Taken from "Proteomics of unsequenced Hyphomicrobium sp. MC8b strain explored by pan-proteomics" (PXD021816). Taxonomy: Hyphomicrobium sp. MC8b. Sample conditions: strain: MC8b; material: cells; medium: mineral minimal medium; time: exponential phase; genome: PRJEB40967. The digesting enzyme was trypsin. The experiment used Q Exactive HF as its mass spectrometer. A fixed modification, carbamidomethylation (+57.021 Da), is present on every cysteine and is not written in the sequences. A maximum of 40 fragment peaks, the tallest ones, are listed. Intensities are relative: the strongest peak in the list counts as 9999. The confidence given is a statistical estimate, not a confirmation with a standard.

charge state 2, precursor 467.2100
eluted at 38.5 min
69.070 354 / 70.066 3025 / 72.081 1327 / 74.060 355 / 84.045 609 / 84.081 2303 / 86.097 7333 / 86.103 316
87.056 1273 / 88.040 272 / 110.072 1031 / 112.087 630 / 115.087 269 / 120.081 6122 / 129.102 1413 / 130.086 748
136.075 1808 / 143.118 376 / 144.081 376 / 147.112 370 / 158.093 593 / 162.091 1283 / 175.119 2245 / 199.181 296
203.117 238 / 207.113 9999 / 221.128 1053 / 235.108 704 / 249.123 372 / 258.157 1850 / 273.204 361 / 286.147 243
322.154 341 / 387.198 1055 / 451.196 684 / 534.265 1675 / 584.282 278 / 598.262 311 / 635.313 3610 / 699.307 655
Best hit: SFTFEM[+15.9949]R (99%)
Modifications: oxidation on M6 | Elemental formula: C41H60N10O13S | Explained intensity: 54% | Cleavages seen: 5 of 6 | Measured neutral mass: 932.405 Da | Order not shown by the fragments: S1-F2
Labelled peaks: 74.06 imm(T), 84.05 imm(E-H2O), 112.09 imm(R-NH3), 120.08 imm(F), 158.09 y1-NH3, 175.12 y1, 207.11 a2, 235.11 b2, 258.16 y2-CH4SO, 322.15 y2, 387.20 y3-CH4SO, 451.20 y3, 534.27 y4-CH4SO, 598.26 y4, 635.31 y5-CH4SO, 699.31 y5